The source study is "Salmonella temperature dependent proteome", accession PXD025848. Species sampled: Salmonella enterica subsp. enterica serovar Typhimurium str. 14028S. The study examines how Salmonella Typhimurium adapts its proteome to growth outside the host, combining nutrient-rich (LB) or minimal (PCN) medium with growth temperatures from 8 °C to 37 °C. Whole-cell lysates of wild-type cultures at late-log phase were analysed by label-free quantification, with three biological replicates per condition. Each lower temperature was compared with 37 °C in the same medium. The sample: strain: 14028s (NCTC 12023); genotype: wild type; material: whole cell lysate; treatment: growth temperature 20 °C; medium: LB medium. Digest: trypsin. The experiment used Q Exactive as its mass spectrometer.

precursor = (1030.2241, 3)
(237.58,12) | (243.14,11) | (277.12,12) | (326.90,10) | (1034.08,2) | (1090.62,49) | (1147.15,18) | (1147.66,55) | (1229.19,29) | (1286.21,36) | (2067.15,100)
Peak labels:
mz,ion
2067.15,y20
1034.08,y20^2
1090.62,y21^2
1147.15,y22^2
277.12,b2
243.14,int. LE
Peptide call: EFLENYLLTDQGLEAVNKDKPLGAVALK
Confidence: toss-up, 60%
Next best: none close
Observed mass: 3087.650 Da